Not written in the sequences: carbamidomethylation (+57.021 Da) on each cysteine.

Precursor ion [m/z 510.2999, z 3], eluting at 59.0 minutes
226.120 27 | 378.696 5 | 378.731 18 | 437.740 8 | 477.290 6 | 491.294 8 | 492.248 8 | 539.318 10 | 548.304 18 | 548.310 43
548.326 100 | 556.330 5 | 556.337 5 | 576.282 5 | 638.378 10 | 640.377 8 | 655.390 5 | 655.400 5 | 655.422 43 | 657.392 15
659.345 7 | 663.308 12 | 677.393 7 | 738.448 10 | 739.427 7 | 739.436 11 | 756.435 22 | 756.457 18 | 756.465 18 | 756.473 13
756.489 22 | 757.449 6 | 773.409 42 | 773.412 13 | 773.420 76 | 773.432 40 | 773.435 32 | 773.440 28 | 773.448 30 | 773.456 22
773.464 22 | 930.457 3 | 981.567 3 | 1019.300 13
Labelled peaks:
548.33	y4+
655.42	b6+
773.43	y6+
378.73	b7++
756.47	b7+
739.44	b7-NH3+
638.38	b6-NH3+
539.32	b5-NH3+
738.45	b7-H2O+
437.74	y7++
491.29	b9++
659.35	y5-NH3+
556.34	b5+
981.57	b9+
Candidate: IKVTNVTPQPYLR
Est. probability: 0.90
PTMs: none
Molecular formula: C70H117N19O19
Monoisotopic mass: 1527.8773 Da
Precursor mass error: +0.4 ppm
Backbone bonds with an ion: 4 of 12
Source protein: Uncharacterized protein (D915_003905, A0A2H1CFL7)
Measured neutral mass: 1527.878 Da

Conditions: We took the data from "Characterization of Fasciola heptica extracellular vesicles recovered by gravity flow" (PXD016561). Sampled organism(s): Fasciola hepatica. Experimental condition: material: extracellular vesicles from excretory-secretory products; time: adult stage, 5 h culture; extract: gravity flow dialysis isolation. Protease for the digest: trypsin.